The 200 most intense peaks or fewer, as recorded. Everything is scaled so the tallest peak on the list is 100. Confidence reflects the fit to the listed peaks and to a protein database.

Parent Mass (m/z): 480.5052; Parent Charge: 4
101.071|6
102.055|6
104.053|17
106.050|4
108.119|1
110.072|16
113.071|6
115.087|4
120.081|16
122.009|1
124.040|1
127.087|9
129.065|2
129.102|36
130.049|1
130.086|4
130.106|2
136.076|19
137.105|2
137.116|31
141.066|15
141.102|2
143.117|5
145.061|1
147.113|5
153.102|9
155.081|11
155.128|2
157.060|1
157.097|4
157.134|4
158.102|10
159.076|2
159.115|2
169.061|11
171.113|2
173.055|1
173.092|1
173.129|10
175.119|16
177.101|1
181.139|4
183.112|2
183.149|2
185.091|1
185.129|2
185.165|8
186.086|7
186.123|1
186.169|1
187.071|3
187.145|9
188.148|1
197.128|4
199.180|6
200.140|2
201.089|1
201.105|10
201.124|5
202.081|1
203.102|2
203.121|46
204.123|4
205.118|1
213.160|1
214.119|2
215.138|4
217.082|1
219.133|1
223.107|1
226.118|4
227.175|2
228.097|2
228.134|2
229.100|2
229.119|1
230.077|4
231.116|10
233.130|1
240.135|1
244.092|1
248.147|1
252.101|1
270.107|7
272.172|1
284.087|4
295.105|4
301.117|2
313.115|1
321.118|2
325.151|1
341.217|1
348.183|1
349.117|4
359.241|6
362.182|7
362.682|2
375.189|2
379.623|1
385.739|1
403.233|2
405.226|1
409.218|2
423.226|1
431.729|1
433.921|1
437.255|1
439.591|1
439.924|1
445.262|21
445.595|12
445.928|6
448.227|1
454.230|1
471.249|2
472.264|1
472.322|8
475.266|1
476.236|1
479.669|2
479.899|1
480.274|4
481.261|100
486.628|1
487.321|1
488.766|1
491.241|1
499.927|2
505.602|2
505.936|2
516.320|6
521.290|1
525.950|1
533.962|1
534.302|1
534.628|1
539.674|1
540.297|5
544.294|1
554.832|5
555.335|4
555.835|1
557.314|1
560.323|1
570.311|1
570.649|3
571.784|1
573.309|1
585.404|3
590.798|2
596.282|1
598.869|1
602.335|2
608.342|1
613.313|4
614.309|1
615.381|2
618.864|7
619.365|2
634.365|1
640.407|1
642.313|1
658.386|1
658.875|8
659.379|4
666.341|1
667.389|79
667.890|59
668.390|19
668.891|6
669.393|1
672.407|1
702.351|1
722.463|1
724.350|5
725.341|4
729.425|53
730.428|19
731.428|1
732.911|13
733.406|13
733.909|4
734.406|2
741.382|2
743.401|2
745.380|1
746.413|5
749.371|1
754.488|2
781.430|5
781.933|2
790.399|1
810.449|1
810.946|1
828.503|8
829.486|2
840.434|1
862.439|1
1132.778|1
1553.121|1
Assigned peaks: y1+ = 175.119, y3+ = 359.241, y4+ = 472.322, y5+ = 585.404, y6+ = 722.463, y9++ = 554.832, y10++ = 618.864, y11++ = 667.389, y11+++ = 445.262, y12++ = 732.911, y13++ = 781.430, y13+++ = 521.290, y14+++ = 540.297, b2+ = 186.086, b3+ = 301.117, b13++ = 724.350, y11-H2O++ = 658.386, y11-NH3++ = 658.875, b2-NH3+ = 169.061, b3-NH3+ = 284.087, int(DGP) = 270.107, int(PQTREH) = 749.371, Imm-Q = 101.071, Imm-E = 102.055, Imm-M = 104.053, Imm-H = 110.072, y11+++ isotope = 445.595, y11+++ 2nd isotope = 445.928, y9++ isotope = 555.335, y9++ 2nd isotope = 555.835, y10++ isotope = 619.365, y11-NH3++ isotope = 659.379, y11++ isotope = 667.890, y11++ 2nd isotope = 668.390, y11++ 3rd isotope = 668.891, y13++ isotope = 781.933
Potential peptides:
1) ANDGPMPQTREHLLLAR | secure
Theoretical neutral mass: 1917.9843 Da
Order not fixed by the main ion series: A1-N2, T9-E11, L15-A16

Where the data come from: Organism of origin: Homo sapiens. Experimental condition: strain: MCF-7; material: cell lysate; method: SILAC, Q Exactive; silac pair: MCF-7 vs MCF-7 control. Peptides were fragmented with HCD.